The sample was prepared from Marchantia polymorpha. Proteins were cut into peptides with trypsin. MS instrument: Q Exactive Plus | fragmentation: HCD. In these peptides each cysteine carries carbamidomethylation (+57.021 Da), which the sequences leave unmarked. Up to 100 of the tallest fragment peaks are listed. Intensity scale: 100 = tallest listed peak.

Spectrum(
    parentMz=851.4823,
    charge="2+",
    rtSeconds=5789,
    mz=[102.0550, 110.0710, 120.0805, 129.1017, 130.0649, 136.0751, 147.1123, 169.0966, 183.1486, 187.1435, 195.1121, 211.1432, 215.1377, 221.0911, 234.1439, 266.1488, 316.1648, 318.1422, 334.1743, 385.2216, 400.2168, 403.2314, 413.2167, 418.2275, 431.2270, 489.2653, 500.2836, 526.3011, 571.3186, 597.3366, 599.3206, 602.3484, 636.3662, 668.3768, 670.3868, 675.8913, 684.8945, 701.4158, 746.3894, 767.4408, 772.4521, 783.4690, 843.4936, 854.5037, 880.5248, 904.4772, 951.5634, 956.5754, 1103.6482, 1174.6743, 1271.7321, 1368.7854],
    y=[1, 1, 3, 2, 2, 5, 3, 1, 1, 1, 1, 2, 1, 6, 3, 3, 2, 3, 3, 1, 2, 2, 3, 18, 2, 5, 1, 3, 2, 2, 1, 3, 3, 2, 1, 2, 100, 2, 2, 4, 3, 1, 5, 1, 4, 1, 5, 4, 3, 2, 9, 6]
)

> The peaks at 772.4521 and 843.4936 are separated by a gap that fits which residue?
The gap amounts to 71.0415; the matching residue is alanine (A) at residue mass 71.0371.

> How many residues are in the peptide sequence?
17 residues long.

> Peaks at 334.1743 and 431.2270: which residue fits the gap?
For a gap of 97.0527, the match is proline (P), with residue mass 97.0528.

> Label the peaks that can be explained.
  147.11 y1 +K
  234.14 y2 +S
  418.23 y4 +PS
  489.27 y5 +A
  602.35 y6 +L
  701.42 y7 +V
  772.45 y8 +A
  843.49 y9 +A
  956.58 y10 +L
  1103.65 y11 +F
  1174.67 y12 +A
  1271.73 y13 +P
  636.37 y13^2
  1368.79 y14 +P
  684.89 y14^2
  221.09 b2 +YG
  334.17 b3 +L
  431.23 b4 +P
  599.32 b6 +PA
  746.39 b7 +F
  129.10 y1-H2O
  400.22 y4-H2O
  675.89 y14-H2O^2
  316.16 b3-H2O
  413.22 b4-H2O
  403.23 a4
  571.32 a6
  169.10 internal PA
  183.15 internal LP-CO
  195.11 internal PP
  211.14 internal LP
  266.15 internal PPA
  500.28 internal PAFLA
  526.30 internal PPAFL
  597.34 internal PPAFLA
  120.08 imm(F)
  136.08 imm(Y)

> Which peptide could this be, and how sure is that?
YGLPPAFLAAVLAPSSK
Estimated confidence: 99%
Also possible: none

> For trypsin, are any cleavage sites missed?
Missed cleavages: none.

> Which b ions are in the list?
b2, b3, b4, b6 and b7.

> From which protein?
V-type proton ATPase subunit C (AXG93_523s1180, A0A176VX99), residues 309 to 325 (not unique: other genes encoding it, 1).